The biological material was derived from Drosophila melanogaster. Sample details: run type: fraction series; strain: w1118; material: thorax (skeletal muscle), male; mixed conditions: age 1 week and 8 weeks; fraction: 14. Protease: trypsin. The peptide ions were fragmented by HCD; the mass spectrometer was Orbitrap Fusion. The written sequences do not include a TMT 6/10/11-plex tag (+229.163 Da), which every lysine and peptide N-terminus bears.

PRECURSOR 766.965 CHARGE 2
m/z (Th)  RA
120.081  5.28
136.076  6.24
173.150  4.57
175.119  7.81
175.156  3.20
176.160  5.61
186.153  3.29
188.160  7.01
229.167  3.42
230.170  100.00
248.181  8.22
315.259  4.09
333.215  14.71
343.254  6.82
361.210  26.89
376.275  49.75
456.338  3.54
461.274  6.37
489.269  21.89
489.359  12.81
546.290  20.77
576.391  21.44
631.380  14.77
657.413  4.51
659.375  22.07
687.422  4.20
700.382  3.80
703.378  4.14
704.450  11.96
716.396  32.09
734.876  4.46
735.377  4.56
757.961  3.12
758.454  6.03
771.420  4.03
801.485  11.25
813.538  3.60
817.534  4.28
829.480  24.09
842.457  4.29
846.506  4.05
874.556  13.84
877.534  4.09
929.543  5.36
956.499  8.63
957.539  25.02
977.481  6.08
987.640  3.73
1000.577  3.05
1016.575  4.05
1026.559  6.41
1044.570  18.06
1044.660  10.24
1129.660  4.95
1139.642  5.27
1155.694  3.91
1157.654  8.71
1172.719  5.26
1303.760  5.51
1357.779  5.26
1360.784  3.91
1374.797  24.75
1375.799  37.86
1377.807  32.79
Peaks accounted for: y1 +K (376.28), y2 +L (489.36), y3 +S (576.39), y4 +Q (704.45), y5 +L (817.53), y6 +G (874.56), y7 +L (987.64), y8 +G (1044.66), y9 +Q (1172.72), b1 +M (361.21), b2 +Q (489.27), b3 +G (546.29), b4 +L (659.38), b5 +G (716.40), b6 +L (829.48), b7 +Q (957.54), b8 +S (1044.57), b9 +L (1157.65), y4-NH3 (687.42), y9-NH3 (1155.69), b8-H2O (1026.56), b9-H2O (1139.64), a1 (333.22), a2 (461.27), a4 (631.38), a6 (801.49), a7 (929.54), a8 (1016.58), a9 (1129.66), p-H2O^2+ (757.96), p-NH3^2+ (758.45), tag ion (230.17)
Suggested sequence: MQGLGLQSLK
Estimated probability: 99%
PTMs: only the fixed ones; Calculated monoisotopic mass: 1531.9162 Da; Cleavages seen: 9 of 9; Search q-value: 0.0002; From protein: GEO09626p1 (ND-MLRQ, Q8SYJ2); Position in protein: 1-10; Species: Drosophila melanogaster